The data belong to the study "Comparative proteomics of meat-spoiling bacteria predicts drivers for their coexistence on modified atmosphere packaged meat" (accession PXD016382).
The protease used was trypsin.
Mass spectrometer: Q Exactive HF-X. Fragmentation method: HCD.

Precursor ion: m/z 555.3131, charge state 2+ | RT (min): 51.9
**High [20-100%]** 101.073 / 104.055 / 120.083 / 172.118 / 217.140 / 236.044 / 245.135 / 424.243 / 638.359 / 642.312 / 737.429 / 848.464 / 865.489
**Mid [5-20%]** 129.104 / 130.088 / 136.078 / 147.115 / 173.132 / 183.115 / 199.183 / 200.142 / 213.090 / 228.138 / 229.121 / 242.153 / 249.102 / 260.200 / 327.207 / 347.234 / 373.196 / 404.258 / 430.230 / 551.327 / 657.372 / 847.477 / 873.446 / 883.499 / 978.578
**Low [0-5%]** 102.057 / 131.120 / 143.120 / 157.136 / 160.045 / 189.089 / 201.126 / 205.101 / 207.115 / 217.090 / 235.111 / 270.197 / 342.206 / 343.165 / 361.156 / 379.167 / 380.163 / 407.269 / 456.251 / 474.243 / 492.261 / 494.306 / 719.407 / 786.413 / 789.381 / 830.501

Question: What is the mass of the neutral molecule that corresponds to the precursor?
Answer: Taking the proton mass 1.00728 off the m/z and then multiplying by 2 gives 1108.612 Da.

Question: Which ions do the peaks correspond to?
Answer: 101.073 is Q immonium, 104.055 is M immonium, 120.083 is F immonium, 129.104 is y1-H2O, 130.088 is y1-NH3, 147.115 is y1, 173.132 is internal SL-CO, 183.115 is internal SL-H2O, 200.142 is internal QV-CO, 201.126 is internal SL, 205.101 is internal FG, 207.115 is internal SF-CO, 217.140 is a2, 228.138 is internal QV, 235.111 is internal SF, 242.153 is internal LQ, 245.135 is b2, 260.200 is y2, 347.234 is y3, 373.196 is b3, 379.167 is internal SFGS, 404.258 is y4, 424.243 is y8-H2O++, 551.327 is y5, 638.359 is y6, 737.429 is y7, 847.477 is y8-H2O, 848.464 is y8-NH3, 865.489 is y8, 978.578 is y9

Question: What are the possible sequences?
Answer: MLQVSFGSLK
Certainty: 0.99
Next best: none found

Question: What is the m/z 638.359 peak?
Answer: The peak at m/z 638.359 belongs to y6, i.e. the last 6 residues (SFGSLK), charge 1+.